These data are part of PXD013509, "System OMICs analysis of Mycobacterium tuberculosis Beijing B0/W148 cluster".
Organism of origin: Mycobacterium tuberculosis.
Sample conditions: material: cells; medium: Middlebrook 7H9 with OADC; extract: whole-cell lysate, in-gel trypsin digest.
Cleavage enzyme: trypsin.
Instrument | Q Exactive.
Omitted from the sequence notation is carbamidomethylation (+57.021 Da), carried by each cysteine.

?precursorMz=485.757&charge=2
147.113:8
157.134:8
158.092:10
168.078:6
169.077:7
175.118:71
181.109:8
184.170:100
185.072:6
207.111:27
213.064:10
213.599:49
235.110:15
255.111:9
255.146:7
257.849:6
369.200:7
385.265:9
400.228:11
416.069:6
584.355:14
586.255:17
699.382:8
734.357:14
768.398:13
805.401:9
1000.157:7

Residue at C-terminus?
Arginine (R).

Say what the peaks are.
175.118 [y(1)] | 586.255 [b(6)] | 584.355 [y(6)] | 158.092 [y(1)-NH3] | 255.111 [b(2)-NH3] | 699.382 [y(7)]

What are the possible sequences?
DRDGAAPIR (confidence 0.99)

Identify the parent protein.
Phenolphthiocerol/phthiocerol polyketide synthase subunit A (ppsA, P9WQE7), residues 1579 to 1587.

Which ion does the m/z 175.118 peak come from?
m/z 175.118 is identified as y(1), representing the last residue (R), charge 1+.

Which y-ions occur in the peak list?
y1, y6 and y7.

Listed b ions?
b6.